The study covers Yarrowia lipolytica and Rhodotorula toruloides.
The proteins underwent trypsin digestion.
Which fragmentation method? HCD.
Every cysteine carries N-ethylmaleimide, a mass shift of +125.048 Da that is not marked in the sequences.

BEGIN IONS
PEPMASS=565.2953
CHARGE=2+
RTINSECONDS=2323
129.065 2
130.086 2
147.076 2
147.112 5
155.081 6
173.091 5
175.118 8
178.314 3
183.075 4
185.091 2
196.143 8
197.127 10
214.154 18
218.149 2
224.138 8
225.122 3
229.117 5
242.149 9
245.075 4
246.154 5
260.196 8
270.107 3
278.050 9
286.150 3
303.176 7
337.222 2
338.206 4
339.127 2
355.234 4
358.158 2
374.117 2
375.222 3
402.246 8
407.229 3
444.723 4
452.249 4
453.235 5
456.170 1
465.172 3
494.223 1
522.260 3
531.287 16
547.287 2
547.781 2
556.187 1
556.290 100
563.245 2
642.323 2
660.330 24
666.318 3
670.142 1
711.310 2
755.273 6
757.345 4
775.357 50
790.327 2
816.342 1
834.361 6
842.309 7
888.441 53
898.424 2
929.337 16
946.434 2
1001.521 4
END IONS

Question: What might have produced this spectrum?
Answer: QLLDEEVQR, near certain

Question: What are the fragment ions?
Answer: 175.118 y_1, 214.154 a_2, 224.138 b_2-H2O, 225.122 b_2-NH3, 229.117 internal LD, 242.149 b_2, 245.075 internal DE, 286.150 y_2-NH3, 303.176 y_2, 337.222 b_3-H2O, 338.206 b_3-NH3, 355.234 b_3, 358.158 internal LDE, 374.117 internal DEE, 402.246 y_3, 444.723 y_7^2+, 452.249 b_4-H2O, 453.235 b_4-NH3, 531.287 y_4, 556.290 precursor-H2O^2+, 642.323 y_5-H2O, 660.330 y_5, 711.310 b_6-NH3, 757.345 y_6-H2O, 775.357 y_6, 888.441 y_7, 1001.521 y_8

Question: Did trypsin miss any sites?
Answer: None.

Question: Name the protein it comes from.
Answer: ferric-chelate reductase (NADPH) (FGENESH: predicted gene_12.111, A0A0K3CNN1, Rhodotorula toruloides), residues 1053 to 1061 (shared; other genes: 2).

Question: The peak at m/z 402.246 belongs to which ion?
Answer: m/z 402.246 is due to y_3, that is, the last 3 residues (VQR), charge 1+.